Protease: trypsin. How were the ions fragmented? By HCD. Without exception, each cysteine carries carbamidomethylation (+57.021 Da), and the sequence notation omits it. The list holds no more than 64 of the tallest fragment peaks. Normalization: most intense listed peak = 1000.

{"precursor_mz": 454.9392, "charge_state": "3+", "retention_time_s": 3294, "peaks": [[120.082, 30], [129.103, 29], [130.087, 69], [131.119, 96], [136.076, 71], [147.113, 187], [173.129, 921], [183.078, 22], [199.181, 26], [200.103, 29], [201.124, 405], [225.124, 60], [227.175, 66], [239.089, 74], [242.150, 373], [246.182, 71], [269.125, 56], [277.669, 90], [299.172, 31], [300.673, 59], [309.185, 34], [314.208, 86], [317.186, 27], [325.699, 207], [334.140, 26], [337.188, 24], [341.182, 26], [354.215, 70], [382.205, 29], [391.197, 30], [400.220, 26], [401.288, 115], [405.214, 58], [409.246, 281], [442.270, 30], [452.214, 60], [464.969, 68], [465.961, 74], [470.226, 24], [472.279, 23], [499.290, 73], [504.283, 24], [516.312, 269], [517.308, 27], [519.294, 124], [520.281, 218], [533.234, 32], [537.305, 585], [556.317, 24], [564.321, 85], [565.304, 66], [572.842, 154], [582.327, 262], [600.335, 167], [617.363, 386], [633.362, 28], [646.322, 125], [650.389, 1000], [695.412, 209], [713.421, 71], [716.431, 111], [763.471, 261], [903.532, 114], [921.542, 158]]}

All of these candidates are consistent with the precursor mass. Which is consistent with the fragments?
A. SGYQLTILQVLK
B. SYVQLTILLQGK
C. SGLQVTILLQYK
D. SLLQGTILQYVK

Option D: SLLQGTILQYVK.

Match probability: 0.99
Annotated peaks: 129.10 y1-18, 130.09 y1-17, 136.08 immonium Y, 147.11 y1, 173.13 a2, 199.18 int(LL-28), 201.12 b2, 227.18 int(LL), 242.15 int(LQ), 246.18 y2, 299.17 int(LQG), 314.21 b3, 317.19 y5-17^2, 325.70 y5^2, 391.20 int(QYV), 400.22 int(LQGT), 405.21 int(LQY), 409.25 y3, 442.27 b4, 499.29 b5, 504.28 int(LQYV), 519.29 y4-18, 520.28 y4-17, 537.31 y4, 572.84 y10-18^2, 582.33 b6-18, 600.34 b6, 633.36 y5-17, 650.39 y5, 695.41 b7-18, 713.42 b7, 763.47 y6, 903.53 y8-18, 921.54 y8